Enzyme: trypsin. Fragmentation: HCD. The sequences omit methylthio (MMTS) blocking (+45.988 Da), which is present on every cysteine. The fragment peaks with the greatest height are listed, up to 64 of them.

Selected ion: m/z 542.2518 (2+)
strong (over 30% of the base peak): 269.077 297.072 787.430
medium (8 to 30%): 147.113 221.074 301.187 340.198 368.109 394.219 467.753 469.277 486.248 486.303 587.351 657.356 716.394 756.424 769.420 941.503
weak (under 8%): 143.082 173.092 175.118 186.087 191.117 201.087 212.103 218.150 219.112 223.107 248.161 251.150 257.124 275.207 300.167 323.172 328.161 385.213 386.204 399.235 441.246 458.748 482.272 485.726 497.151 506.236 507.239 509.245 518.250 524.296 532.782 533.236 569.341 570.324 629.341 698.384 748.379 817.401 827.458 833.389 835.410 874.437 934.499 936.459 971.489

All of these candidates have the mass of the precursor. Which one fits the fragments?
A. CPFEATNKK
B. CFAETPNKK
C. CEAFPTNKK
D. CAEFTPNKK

CFAETPNKK, labeled B. The number of matched b and y ions is 4 for A, 12 for B, 6 for C and 7 for D.

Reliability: very high
Peak assignments: 147.113 y1, 173.092 internal-AE-28, 191.117 internal-FA-28, 201.087 internal-AE, 212.103 internal-PN, 219.112 internal-FA, 269.077 a2, 275.207 y2, 297.072 b2, 340.198 internal-PNK, 368.109 b3, 385.213 y7-18(2+), 394.219 y7(2+), 441.246 internal-TPNK, 458.748 y8-18(2+), 467.753 y8(2+), 469.277 y4-17, 486.303 y4, 497.151 b4, 569.341 y5-18, 570.324 y5-17, 587.351 y5, 698.384 y6-18, 716.394 y6, 769.420 y7-18, 787.430 y7, 934.499 y8